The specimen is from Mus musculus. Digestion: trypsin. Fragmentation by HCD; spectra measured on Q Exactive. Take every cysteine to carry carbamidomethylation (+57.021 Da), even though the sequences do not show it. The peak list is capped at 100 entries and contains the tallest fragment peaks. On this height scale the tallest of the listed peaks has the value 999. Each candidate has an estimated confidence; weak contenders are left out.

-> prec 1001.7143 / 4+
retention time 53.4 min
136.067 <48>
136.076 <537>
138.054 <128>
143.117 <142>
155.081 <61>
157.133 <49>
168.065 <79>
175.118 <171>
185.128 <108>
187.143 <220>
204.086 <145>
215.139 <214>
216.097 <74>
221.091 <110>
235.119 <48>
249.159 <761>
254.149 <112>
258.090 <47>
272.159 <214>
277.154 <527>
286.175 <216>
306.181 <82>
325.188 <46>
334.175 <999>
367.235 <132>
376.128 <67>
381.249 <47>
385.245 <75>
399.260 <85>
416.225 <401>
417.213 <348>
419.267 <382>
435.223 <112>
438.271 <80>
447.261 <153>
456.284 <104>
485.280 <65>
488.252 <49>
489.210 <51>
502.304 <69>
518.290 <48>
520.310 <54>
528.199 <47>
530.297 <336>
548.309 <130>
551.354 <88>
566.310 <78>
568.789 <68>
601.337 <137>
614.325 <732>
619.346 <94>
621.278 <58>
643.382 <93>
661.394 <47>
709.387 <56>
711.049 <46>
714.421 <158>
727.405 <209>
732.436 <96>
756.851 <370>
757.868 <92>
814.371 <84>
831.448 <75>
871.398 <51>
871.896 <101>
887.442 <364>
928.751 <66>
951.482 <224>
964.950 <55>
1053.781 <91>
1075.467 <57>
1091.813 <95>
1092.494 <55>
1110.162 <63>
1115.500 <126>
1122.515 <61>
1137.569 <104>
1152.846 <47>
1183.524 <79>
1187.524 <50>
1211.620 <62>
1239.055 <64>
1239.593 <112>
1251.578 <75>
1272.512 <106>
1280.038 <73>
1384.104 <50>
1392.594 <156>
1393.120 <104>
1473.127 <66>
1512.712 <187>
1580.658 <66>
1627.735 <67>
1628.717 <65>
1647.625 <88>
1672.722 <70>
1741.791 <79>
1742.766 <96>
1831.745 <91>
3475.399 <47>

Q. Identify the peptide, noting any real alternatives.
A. LYGITIALSQCPQGHNYCSVNN[+0.9840]GGCTHLCLPTPGSR, almost certain, 99%

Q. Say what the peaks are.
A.
  136.076 immonium Y
  155.081 PG internal
  157.133 IA-CO internal
  175.118 y1
  185.128 IA internal
  187.143 IT-CO internal
  215.139 IT internal
  216.097 SQ internal
  221.091 YG internal
  249.159 a2
  254.149 GIT-H2O internal
  258.090 CP internal
  272.159 GIT internal
  277.154 b2
  286.175 TIA internal
  306.181 a3
  334.175 b3
  376.128 SQC internal
  385.245 GITI internal
  399.260 ITIA internal
  416.225 y4
  419.267 a4
  435.223 y8-H2O++
  447.261 b4
  489.210 LSQC internal
  520.310 a5
  530.297 b5-H2O
  548.309 b5
  614.325 y6
  643.382 b6-H2O
  661.394 b6
  709.387 y7-H2O
  714.421 b7-H2O
  727.405 y7
  732.436 b7
  756.851 y14++
  814.371 y15++
  871.398 y16++
  871.896 y16++ isotope
  887.442 y8
  928.751 y25+++
  1053.781 y28+++
  1137.569 y10
  1152.846 y31+++
  1280.038 y23++
  1384.104 y25-NH3++
  1392.594 y25++
  1512.712 y14
  1627.735 y15
  1741.791 y16

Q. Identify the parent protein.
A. Nidogen-1 (Nid1, P10493), residues 1193 to 1228.

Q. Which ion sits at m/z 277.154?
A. Peak at m/z 277.154, assigned b2: the first 2 residues (LY), charge 1+.